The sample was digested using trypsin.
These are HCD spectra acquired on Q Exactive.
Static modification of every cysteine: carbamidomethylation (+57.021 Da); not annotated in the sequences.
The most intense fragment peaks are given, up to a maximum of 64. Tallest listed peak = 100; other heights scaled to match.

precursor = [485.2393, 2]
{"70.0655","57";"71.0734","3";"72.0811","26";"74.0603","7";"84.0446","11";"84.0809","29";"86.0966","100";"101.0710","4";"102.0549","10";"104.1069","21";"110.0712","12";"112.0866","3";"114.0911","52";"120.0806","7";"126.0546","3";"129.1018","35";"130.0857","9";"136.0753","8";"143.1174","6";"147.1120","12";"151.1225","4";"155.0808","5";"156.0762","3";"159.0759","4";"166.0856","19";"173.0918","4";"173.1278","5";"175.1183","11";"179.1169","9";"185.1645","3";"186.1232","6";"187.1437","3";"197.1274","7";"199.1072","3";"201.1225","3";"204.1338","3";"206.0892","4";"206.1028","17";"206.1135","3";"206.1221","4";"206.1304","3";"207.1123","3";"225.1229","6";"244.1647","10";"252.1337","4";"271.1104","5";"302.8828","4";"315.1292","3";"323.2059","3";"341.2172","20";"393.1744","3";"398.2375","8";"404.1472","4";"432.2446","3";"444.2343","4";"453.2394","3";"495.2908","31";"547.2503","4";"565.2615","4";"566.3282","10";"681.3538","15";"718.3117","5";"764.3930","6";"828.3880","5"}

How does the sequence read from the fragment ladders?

Taking the precursor at m/z 485.2393 with its charge of 2+, we get a neutral mass of 968.464 Da.

y-ion series, C-terminus onward, starting at 19.018 (water plus a proton):
y1 147.1120: +128.0942 = K
y2 244.1647: +97.0527 = P
y3 341.2172: +97.0525 = P
y4 398.2375: +57.0203 = G
y5 495.2908: +97.0533 = P
y6 566.3282: +71.0374 = A
y7 681.3538: +115.0256 = D
y8 828.3880: +147.0342 = M(+15.99)
Last y ion to MH+: 141.08 = V with the terminal +42.01

So the match is (ac)-VM(ox)DAPGPPK, and its mass works out to 968.464 Da.

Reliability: 0.90
Ion assignments: imm P 70.0655 | imm V 72.0811 | imm K-NH3 84.0809 | a1 114.0911 | y1-H2O 129.1018 | y1-NH3 130.0857 | y1 147.1120 | b2-CH4SO 225.1229 | y2 244.1647 | internal PGP 252.1337 | b2-H2O 271.1104 | y3-H2O 323.2059 | y3 341.2172 | y4 398.2375 | b3 404.1472 | parent-CH4SO++ 453.2394 | y5 495.2908 | b6-CH4SO 565.2615 | y6 566.3282 | y7 681.3538 | y8-CH4SO 764.3930 | y8 828.3880